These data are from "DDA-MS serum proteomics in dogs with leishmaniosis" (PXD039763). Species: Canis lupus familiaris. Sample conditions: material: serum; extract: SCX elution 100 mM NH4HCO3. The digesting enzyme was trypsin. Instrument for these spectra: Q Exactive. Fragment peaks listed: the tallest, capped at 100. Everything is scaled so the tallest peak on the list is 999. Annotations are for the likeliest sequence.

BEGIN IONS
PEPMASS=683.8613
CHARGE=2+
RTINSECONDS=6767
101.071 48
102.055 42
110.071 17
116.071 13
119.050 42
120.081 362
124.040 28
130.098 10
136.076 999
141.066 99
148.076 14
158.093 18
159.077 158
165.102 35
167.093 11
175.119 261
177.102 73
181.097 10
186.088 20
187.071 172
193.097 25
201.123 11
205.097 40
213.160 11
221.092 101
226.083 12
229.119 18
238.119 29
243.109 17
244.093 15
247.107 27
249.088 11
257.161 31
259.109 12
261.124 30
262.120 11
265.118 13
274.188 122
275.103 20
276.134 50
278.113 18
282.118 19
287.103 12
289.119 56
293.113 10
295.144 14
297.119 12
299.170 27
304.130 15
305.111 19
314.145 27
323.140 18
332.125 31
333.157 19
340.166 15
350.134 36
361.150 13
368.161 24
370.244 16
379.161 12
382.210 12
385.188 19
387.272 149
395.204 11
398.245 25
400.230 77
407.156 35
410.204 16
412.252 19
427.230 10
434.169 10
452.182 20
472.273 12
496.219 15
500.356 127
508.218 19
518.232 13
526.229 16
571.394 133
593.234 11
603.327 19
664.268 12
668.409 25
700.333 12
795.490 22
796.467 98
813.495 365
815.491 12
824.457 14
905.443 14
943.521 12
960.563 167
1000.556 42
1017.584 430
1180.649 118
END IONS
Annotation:
101.071	imm(Q)
102.055	imm(E)
120.081	imm(F)
136.076	imm(Y)
158.093	y1-17
159.077	a2
175.119	y1
177.102	int GF-28
186.088	int NA
187.071	b2
193.097	int YG-28
205.097	int GF
213.160	int LV
221.092	int YG
243.109	int QN
257.161	y2-17
265.118	int EY-28
274.188	y2
275.103	int EY-18
276.134	int FQ
293.113	int EY
299.170	int NAL
314.145	int QNA
332.125	b3-18
333.157	int GFQ
350.134	b3
368.161	int YGF
370.244	y3-17
379.161	a4
387.272	y3
407.156	b4
412.252	int NALL
427.230	int QNAL
472.273	y8-17(2+)
496.219	int YGFQ
500.356	y4
571.394	y5
664.268	b6-18
668.409	y6-17
796.467	y7-17
813.495	y7
960.563	y8
1000.556	y9-17
1017.584	y9
1180.649	y10
Best candidate: GEYGFQNALLVR, 50% / GEYGFQNALIVR, 50%
The sequence fits with Ile and with Leu.